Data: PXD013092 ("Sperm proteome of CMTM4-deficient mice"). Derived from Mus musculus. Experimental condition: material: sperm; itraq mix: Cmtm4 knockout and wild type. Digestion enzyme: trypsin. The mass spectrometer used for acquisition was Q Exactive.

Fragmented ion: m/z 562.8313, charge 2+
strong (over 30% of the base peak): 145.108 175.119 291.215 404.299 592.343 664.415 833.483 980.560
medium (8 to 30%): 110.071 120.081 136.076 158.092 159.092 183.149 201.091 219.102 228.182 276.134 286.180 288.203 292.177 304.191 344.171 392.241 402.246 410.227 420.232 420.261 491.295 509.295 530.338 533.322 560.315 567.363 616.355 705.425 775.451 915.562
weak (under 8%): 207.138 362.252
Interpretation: (+144.10)-FGALTAEK(+144.10), 99%
Modifications: an iTRAQ 4-plex tag on the N-terminus and an iTRAQ 4-plex tag on K8 | Calculated monoisotopic mass: 1123.6481 Da | Precursor error: -0.0 ppm | Cleavages seen: 6 of 7 | From protein: Acyl-protein thioesterase 2 (Lypla2, Q9WTL7) | Protein positions: 183-190 | Measured neutral mass: 1123.648 Da | Order taken from the database: G2-A3
Annotation: 120.081 immonium F, 145.108 tag ion, 291.215 y(1)+, 292.177 b(1)+, 392.241 a(3)+, 402.246 y(2)-H2O+, 420.232 b(3)+, 420.261 y(2)+, 491.295 y(3)+, 533.322 b(4)+, 592.343 y(4)+, 616.355 b(5)-H2O+, 705.425 y(5)+, 833.483 y(7)+